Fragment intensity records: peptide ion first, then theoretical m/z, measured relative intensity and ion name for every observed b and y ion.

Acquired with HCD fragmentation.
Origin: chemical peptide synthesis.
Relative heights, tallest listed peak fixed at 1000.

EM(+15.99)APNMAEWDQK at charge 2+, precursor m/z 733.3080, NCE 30
147.113(110) y1,
275.171(220) y2,
277.085(420) b2,
348.122(210) b3,
390.198(180) y3,
559.750(580) y9 2+,
576.278(340) y4,
595.269(130) y10 2+,
690.259(10) b6,
705.320(310) y5,
761.296(10) b7,
776.357(430) y6,
907.398(260) y7,
1021.441(200) y8,
1118.494(1000) y9,
1189.531(380) y10

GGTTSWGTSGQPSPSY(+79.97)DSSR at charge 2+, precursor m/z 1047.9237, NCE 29
175.119(10) y1,
349.183(60) y3,
464.210(40) y4,
590.257(20) b6,
707.240(10) y5,
846.339(100) y15 2+,
889.854(20) y16 2+,
891.324(280) y7,
978.356(60) y8,
1020.438(110) b11,
1075.409(1000) y9,
1204.523(30) b13,
1260.489(160) y11,
1347.521(170) y12,
1448.569(80) y13,
1505.590(240) y14,
1691.670(50) y15

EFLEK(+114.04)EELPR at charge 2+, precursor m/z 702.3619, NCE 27
175.119(80) y1,
272.172(1000) y2,
277.118(480) b2,
385.256(360) y3,
390.202(130) b3,
443.243(160) y6 2+,
507.764(190) y7 2+,
514.298(310) y4,
519.245(70) b4,
564.306(680) y8 2+,
615.306(20) b9 2+,
637.841(140) y9 2+,
643.341(690) y5,
761.383(70) b5,
885.479(610) y6,
890.425(40) b6,
1014.521(610) y7,
1019.468(60) b7,
1127.605(350) y8,
1132.552(130) b8,
1229.605(10) b9

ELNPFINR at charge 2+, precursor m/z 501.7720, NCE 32
175.119(130) y1,
243.134(250) b2,
289.162(150) y2,
323.687(290) y5 2+,
380.709(20) y6 2+,
402.246(230) y3,
549.314(230) y4,
646.367(1000) y5,
760.410(400) y6,
873.494(20) y7

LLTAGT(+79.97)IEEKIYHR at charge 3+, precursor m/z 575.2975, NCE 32
175.119(320) y1,
227.175(590) b2,
312.178(190) y2,
328.223(100) b3,
423.235(70) y6 2+,
475.241(480) y3,
487.756(70) y7 2+,
544.298(150) y8 2+,
588.325(370) y4,
663.316(120) y10 2+,
698.835(310) y11 2+,
716.420(290) y5,
749.359(1000) y12 2+,
805.901(150) y13 2+,
845.463(350) y6,
974.505(660) y7,
1087.589(150) y8

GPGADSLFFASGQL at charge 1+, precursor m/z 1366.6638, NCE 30
155.081(90) b2,
212.103(60) b3,
260.160(60) y2,
283.140(160) b4,
398.167(1000) b5,
404.214(100) y4,
475.251(90) y5,
485.199(200) b6,
598.283(310) b7,
622.320(160) y6,
745.352(350) b8,
769.388(110) y7,
892.420(220) b9,
963.457(230) b10,
1050.489(110) b11,
1235.569(70) b13

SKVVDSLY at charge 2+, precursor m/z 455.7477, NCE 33
182.081(1000) y1,
216.134(120) b2,
295.165(50) y2,
315.203(100) b3,
414.271(120) b4,
529.298(80) b5,
616.330(150) b6,
729.414(130) b7

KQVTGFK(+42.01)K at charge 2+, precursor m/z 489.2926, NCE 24
147.113(209) y1,
257.161(110) b2,
311.682(66) y5 2+,
317.218(121) y2,
356.229(165) b3,
416.240(187) b7 2+,
425.245(88) y7 2+,
457.277(44) b4,
464.287(22) y3,
521.308(187) y4,
622.356(494) y5,
661.367(99) b6,
721.424(978) y6,
831.472(286) b7,
849.483(1000) y7

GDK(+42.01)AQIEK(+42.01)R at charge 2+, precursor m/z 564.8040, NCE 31
173.056(40) b2,
175.119(170) y1,
343.161(890) b3,
345.224(320) y2,
414.198(190) b4,
474.267(500) y3,
478.780(130) y7 2+,
542.257(60) b5,
587.351(610) y4,
655.341(30) b6,
715.410(870) y5,
786.447(1000) y6,
956.552(40) y7

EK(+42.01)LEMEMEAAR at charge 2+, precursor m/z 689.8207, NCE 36
175.119(250) y1,
246.156(70) y2,
300.155(420) b2,
317.193(270) y3,
413.239(120) b3,
446.236(140) y4,
542.282(20) b4,
577.276(430) y5,
706.319(440) y6,
837.359(830) y7,
966.402(970) y8,
1079.486(1000) y9